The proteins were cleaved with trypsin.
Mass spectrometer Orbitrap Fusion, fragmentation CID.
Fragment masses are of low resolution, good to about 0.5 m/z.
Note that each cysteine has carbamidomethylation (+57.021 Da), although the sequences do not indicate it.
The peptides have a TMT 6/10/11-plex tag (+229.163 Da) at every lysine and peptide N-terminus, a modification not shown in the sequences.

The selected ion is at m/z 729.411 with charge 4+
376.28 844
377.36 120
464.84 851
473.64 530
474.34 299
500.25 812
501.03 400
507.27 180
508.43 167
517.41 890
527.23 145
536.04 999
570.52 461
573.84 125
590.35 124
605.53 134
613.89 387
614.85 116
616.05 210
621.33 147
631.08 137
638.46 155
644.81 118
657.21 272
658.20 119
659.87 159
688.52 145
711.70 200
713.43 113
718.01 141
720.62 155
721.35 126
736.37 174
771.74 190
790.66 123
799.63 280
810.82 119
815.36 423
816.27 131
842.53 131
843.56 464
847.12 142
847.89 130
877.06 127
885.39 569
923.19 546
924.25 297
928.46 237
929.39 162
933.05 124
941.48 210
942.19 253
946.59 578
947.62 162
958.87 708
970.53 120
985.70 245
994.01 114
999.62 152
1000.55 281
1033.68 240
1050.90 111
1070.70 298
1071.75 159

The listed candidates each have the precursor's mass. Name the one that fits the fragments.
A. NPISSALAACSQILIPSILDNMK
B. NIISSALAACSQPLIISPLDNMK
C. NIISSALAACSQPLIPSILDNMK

The answer is NIISSALAACSQPLIISPLDNMK, option B. Totals of matched b and y ions: 6 for A, 21 for B and 17 for C.

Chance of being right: 0.99
Matched peaks:
376.28: y1
377.36: y1 13C
507.27: y2
517.41: y7 2+
570.52: b3
621.33: y3
736.37: y4
799.63: y12 2+
815.36: b6
816.27: b6 13C
885.39: b15 2+
923.19: y14 2+
928.46: b7 or y6-H2O
941.48: b16 2+
946.59: y6
947.62: y6 13C
958.87: y15 2+
994.01: y16 2+
999.62: b8
1033.68: y7 or b18 2+
1050.90: y17 2+
1070.70: b9
1071.75: b9 13C